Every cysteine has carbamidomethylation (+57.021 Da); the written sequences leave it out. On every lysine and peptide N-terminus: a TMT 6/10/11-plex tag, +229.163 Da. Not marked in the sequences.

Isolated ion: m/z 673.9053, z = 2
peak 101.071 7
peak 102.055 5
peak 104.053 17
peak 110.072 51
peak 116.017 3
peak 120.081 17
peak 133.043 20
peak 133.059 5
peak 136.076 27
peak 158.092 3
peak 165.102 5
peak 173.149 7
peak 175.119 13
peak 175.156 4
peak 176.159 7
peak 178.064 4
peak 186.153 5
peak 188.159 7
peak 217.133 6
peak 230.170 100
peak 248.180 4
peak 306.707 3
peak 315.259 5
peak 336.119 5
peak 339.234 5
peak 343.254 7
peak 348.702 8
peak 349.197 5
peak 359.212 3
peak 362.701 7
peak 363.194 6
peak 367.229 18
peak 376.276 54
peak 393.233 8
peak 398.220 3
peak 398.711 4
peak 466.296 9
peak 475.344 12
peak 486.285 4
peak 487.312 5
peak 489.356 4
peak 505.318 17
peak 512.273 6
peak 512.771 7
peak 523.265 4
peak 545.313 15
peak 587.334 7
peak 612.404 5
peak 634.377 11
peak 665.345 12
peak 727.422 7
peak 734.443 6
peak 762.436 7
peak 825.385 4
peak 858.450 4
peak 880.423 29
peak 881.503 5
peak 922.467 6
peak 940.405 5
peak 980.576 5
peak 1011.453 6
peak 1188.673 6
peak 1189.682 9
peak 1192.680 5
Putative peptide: HVFNMLK
Assignment confidence: 0.99
PTMs: only the fixed ones
Chemical formula: C57[13C]8H105N13[15N]2O13S
Explained intensity: 44%
Cleavages seen: 5 of 6
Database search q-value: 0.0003
Observed mass: 1345.796 Da
Fragment ions:
- Imm-M, 104.05
- Imm-H, 110.07
- Imm-F, 120.08
- whole tag, 230.17
- a1, 339.23
- y4-NH3 2+, 359.21
- b1, 367.23
- y1, 376.28
- b2, 466.30
- y2, 489.36
- y4, 734.44
- b5, 858.45
- y5, 881.50
- y6, 980.58

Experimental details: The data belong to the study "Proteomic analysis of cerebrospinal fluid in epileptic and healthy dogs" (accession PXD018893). The sample was sourced from Canis lupus familiaris. CSF proteins (35 µg) reduced, alkylated, acetone-precipitated, trypsin-digested, TMT sixplex labelled with pooled internal standard; nanoLC on 50 cm PepMap C18, 120 min gradient, Q Exactive Plus positive mode DDA Top8 with HCD. Experimental condition: material: cerebrospinal fluid. Cleaved with trypsin. Measured on Q Exactive Plus.